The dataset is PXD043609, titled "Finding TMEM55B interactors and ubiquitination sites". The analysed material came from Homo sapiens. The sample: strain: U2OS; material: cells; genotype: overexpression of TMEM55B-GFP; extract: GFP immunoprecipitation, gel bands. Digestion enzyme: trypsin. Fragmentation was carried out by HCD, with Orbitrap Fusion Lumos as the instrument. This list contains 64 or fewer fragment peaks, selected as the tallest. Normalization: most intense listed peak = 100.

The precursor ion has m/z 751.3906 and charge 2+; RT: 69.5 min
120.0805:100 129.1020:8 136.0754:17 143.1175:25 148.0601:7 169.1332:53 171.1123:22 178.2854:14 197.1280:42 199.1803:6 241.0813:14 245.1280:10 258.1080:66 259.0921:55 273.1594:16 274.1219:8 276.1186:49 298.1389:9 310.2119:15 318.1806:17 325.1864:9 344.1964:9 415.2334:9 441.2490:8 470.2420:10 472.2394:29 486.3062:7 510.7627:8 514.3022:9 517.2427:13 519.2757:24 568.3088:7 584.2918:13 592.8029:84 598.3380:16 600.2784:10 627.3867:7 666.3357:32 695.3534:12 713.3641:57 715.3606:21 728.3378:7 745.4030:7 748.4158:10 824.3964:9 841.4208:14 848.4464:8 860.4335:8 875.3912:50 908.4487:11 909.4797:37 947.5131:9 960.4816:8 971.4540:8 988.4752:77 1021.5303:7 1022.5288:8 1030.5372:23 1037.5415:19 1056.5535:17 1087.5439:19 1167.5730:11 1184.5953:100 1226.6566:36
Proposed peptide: GIFPVLC[+57.0215]KDPVQE, very high
Modifications: carbamidomethylation on C7; Elemental formula: C68H108N16O20S; Calculated monoisotopic mass: 1500.7647 Da; Backbone bonds with an ion: 9 of 12; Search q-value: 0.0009; Species: Homo sapiens; Stretches of unproven order: G1-I2, K8-D9, P10-V11
Fragment assignments: 120.0805 [imm F], 143.1175 [a2], 148.0601 [y1], 169.1332 [internal-PV-28], 171.1123 [b2], 197.1280 [internal-PV], 245.1280 [internal-FP], 258.1080 [y2-18], 259.0921 [y2-17], 274.1219 [internal-LC[+57.0215]], 276.1186 [y2], 310.2119 [internal-PVL], 318.1806 [b3], 325.1864 [internal-PVQ], 344.1964 [internal-FPV], 415.2334 [b4], 470.2420 [internal-PVLC[+57.0215]], 472.2394 [y4], 486.3062 [a5], 514.3022 [b5], 517.2427 [internal-LC[+57.0215]KD], 584.2918 [y10-17^2+], 592.8029 [y10^2+], 598.3380 [internal-PVLC[+57.0215]K], 627.3867 [b6], 666.3357 [y11^2+], 713.3641 [internal-PVLC[+57.0215]KD], 715.3606 [y6], 875.3912 [y7], 971.4540 [y8-17], 988.4752 [y8], 1030.5372 [b9], 1087.5439 [y9], 1167.5730 [y10-17], 1184.5953 [y10], 1226.6566 [b11]